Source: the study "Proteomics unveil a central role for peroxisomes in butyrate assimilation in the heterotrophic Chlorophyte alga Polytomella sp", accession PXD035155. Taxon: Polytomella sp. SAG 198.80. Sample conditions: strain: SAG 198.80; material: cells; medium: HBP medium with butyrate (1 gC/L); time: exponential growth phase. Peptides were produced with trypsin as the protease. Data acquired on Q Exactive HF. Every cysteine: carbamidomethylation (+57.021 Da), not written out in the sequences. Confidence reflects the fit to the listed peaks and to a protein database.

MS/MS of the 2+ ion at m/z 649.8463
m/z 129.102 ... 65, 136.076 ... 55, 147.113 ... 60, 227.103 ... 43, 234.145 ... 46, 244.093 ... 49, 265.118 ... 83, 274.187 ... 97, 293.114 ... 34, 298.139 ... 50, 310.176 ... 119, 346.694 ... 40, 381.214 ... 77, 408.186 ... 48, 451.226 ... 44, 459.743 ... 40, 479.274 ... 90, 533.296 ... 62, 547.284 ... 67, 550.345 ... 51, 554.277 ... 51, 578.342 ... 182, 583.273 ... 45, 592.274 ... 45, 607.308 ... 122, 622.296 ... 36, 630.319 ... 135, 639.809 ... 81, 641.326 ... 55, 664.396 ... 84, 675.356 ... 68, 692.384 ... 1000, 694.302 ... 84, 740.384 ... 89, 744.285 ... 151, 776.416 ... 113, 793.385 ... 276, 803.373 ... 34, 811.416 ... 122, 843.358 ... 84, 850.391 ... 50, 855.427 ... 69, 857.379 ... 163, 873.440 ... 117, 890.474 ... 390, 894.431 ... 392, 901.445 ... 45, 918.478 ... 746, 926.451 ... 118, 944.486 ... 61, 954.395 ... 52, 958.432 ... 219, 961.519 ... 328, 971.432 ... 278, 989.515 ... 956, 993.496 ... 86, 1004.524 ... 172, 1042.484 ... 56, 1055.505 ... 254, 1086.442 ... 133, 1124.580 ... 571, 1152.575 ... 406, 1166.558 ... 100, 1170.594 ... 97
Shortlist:
* RGPPAVNPEAYK, 99%
Mass error: +0.1 ppm
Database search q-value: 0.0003
Protein: STI1 domain-containing protein (PPAR00522_LOCUS22116, A0A7S0VN33)
Order not shown by the fragments: R1-A5, P8-E9
Peaks accounted for:
129.10: y_1-H2O
136.08: immonium Y
147.11: y_1
227.10: internal PE
298.14: internal PEA
310.18: y_2
346.69: b_7 2+
381.21: y_3
451.23: b_9-NH3 2+
459.74: b_9 2+
479.27: b_5
550.35: a_6
578.34: b_6
607.31: y_5
641.33: precursor-NH3 2+
675.36: b_7-NH3
692.38: b_7
873.44: y_8-H2O
901.45: b_9-NH3
918.48: b_9
961.52: a_10
989.52: b_10
1124.58: y_11-H2O
1152.58: b_11